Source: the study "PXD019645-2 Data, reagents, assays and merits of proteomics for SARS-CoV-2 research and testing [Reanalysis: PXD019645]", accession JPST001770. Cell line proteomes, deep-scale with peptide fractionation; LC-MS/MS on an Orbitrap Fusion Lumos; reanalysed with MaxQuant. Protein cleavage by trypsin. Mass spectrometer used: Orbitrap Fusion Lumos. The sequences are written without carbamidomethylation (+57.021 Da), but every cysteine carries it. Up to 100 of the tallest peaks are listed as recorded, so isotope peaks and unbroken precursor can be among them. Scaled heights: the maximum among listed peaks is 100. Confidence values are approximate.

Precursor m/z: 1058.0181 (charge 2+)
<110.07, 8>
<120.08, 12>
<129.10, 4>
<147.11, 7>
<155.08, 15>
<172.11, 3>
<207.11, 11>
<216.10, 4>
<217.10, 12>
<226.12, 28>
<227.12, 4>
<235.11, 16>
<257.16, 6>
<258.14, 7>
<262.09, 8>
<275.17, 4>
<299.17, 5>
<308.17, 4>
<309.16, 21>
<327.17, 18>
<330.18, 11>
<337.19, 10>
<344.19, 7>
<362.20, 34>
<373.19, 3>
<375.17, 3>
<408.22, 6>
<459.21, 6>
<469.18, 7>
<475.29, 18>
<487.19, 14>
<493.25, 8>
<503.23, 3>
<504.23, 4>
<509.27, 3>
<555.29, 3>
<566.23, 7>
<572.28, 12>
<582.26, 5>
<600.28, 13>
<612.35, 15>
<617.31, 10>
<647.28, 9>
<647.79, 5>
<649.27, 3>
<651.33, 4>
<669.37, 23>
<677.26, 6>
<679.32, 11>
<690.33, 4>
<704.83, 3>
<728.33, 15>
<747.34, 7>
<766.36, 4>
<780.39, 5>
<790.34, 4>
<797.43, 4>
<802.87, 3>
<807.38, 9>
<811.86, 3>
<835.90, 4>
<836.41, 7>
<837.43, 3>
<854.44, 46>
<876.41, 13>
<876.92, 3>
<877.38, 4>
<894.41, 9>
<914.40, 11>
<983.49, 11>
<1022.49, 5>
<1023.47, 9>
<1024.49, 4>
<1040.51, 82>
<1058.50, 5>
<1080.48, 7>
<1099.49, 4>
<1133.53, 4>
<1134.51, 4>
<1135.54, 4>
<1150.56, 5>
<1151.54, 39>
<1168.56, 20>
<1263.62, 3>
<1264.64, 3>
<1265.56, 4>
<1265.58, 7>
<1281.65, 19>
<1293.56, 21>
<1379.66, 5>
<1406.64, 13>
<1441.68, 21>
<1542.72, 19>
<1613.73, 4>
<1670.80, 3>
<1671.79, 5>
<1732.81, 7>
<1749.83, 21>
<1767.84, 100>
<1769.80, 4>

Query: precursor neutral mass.
2114.022 Da, found by subtracting 1.00728 from the m/z and multiplying the difference by 2.

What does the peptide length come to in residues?
The peptide is 20 residues long.

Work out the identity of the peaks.
147.11 y1 +K
275.17 y2 +Q
362.20 y3 +S
475.29 y4 +L
612.35 y5 +H
669.37 y6 +G
797.43 y7 +Q
854.44 y8 +G
983.49 y9 +E
1040.51 y10 +G
1168.56 y11 +Q
1281.65 y12 +L
1441.68 y13 +C
1542.72 y14 +T
807.38 y15++ +A
1670.80 y16 +G
835.90 y16++
1767.84 y17 +P
235.11 b2 +FS
129.10 y1-H2O
257.16 y2-H2O
258.14 y2-NH3
344.19 y3-H2O
780.39 y7-NH3
837.43 y8-NH3
1022.49 y10-H2O
1023.47 y10-NH3
1150.56 y11-H2O
1151.54 y11-NH3
1263.62 y12-H2O
1749.83 y17-H2O
217.10 b2-H2O
330.18 b3-H2O
555.29 b6-H2O
811.86 b16-H2O++
207.11 a2
155.08 internal PG
216.10 internal SQ
226.12 internal PGA
262.09 internal TC
299.17 internal LQG
308.17 internal GHL
327.17 internal PGAT
375.17 internal TCL
487.19 internal PGATC
503.23 internal TCLQ
600.28 internal PGATCL
110.07 immonium H
120.08 immonium F
227.12 internal PGA 13C

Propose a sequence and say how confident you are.
FSLPGATCLQGEGQGHLSQK [0.99]

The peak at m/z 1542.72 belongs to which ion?
The peak at m/z 1542.72 belongs to y14, i.e. the last 14 residues (TCLQGEGQGHLSQK), charge 1+.

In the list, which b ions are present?
b2.

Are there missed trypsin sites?
None.

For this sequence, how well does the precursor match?
With a calculated m/z of 1058.0180, the error comes to +0.1 ppm.